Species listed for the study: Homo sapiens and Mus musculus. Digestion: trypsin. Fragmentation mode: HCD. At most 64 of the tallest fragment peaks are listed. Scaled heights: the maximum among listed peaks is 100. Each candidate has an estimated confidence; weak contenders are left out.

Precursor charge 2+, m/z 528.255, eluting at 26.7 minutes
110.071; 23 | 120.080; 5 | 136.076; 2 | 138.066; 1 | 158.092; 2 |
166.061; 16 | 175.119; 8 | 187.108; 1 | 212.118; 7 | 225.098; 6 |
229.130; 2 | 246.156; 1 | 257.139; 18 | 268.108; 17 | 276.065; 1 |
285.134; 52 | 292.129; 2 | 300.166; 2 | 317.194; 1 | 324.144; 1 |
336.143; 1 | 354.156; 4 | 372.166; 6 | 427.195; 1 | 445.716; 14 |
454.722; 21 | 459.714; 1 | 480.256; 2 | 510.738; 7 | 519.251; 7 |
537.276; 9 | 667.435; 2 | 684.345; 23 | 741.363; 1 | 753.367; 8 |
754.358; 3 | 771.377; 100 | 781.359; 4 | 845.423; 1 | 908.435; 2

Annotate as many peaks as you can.
* 175.119 = y(1)
* 246.156 = y(2)
* 317.194 = y(3)
* 480.256 = y(4)
* 537.276 = y(5)
* 684.345 = y(6)
* 771.377 = y(7)
* 908.435 = y(8)
* 454.722 = y(8)++
* 285.134 = b(2)
* 372.166 = b(3)
* 158.092 = y(1)-NH3
* 229.130 = y(2)-NH3
* 300.166 = y(3)-NH3
* 753.367 = y(7)-H2O
* 754.358 = y(7)-NH3
* 445.716 = y(8)-H2O++
* 354.156 = b(3)-H2O
* 257.139 = a(2)
* 519.251 = prec-H2O++
* 225.098 = internal HS
* 292.129 = internal SFG
* 110.071 = imm H
* 120.080 = imm F
* 136.076 = imm Y

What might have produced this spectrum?
FHSFGYAAR [very strong, 99%]

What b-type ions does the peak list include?
b2 and b3.

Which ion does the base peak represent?
m/z 771.377 represents y(7), namely the last 7 residues (SFGYAAR), charge 1+.